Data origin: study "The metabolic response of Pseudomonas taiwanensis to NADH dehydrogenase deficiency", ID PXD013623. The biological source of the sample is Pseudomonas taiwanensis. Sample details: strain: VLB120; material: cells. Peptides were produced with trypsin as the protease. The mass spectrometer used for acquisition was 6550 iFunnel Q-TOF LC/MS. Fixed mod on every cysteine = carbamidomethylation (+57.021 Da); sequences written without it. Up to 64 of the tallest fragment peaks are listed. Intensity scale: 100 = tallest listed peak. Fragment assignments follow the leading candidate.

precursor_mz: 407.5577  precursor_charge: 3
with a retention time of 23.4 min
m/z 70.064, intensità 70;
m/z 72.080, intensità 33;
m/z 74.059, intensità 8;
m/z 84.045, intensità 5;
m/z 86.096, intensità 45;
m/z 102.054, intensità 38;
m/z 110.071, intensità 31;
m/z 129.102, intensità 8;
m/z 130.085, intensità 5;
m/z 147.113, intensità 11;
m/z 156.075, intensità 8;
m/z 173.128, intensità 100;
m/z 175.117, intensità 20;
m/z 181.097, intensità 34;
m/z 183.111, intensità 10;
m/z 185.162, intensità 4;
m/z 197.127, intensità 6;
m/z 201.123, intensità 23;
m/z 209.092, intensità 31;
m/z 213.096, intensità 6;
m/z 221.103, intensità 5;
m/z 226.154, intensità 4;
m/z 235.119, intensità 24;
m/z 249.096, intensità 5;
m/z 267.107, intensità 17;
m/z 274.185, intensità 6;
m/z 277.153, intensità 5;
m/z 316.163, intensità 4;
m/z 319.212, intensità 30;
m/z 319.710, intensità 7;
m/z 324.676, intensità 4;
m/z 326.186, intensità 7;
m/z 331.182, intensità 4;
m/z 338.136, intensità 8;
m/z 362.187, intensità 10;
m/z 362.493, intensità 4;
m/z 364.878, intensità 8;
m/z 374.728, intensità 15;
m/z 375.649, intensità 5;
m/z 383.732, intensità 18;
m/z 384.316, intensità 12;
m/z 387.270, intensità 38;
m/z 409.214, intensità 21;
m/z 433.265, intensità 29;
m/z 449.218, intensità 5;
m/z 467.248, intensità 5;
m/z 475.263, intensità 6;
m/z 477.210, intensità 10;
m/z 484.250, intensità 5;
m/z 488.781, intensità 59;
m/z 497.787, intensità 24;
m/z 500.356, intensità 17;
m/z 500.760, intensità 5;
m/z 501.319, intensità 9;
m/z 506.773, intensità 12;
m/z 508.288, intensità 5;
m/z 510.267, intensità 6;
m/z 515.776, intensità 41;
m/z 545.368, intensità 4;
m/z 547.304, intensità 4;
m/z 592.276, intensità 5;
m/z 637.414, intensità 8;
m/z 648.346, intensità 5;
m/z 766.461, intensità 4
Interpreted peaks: imm P 70.064; imm V 72.080; imm E-H2O 84.045; imm L/I 86.096; a1 102.054; imm H 110.071; y1 175.117; b2-H2O 209.092; internal-EH-H2O 249.096; internal-EH 267.107; y2 274.185; y5^2 319.212; b3-H2O 338.136; y6-H2O^2 374.728; y6^2 383.732; y3 387.270; y7^2 433.265; y8-H2O^2 488.781; y8^2 497.787; y4 500.356; internal-PEVEH 592.276; y5 637.414; y6 766.461
Proposed sequence: EPEVEHILVR
Probability correct: 0.99
Mods: none
Formula: C54H89N15O17
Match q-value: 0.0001